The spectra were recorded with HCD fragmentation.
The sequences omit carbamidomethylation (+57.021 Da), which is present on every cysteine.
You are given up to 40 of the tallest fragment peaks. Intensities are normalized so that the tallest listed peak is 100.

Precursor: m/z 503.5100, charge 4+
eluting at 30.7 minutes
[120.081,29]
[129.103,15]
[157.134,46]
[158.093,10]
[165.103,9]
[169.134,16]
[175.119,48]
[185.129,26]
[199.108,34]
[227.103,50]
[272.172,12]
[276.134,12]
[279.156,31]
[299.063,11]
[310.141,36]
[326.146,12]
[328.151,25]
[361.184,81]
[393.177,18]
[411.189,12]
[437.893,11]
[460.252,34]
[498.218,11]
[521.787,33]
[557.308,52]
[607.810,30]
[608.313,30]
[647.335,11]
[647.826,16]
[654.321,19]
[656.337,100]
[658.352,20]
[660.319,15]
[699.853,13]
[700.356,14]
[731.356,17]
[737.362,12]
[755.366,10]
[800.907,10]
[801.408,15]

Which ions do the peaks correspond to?
157.134 a2, 158.093 y1-NH3, 175.119 y1, 185.129 b2, 199.108 int(TP), 227.103 int(PE), 279.156 y5++, 310.141 int(PET-H2O), 328.151 int(PET), 361.184 y3, 437.893 y12+++, 460.252 y4, 521.787 y9++, 557.308 y5, 607.810 y11++, 608.313 y11++ iso1, 647.335 y12-H2O++, 647.826 y12-NH3++, 654.321 int(PGDRVE), 656.337 y12++, 658.352 y6, 699.853 y13++, 700.356 b7, 800.907 y15++, 801.408 y15++ iso1

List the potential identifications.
{"LAPETTSPGDRVETPVGER": "firm, 99%"}

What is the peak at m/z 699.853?
Peak at m/z 699.853, assigned y13++: the last 13 residues (SPGDRVETPVGER), charge 2+.

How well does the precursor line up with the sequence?
Error in ppm: +4.5 (calculated m/z 503.5077).

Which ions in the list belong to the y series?
y1, y3, y4, y5, y6, y9, y11, y12, y13 and y15.

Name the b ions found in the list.
b2 and b7.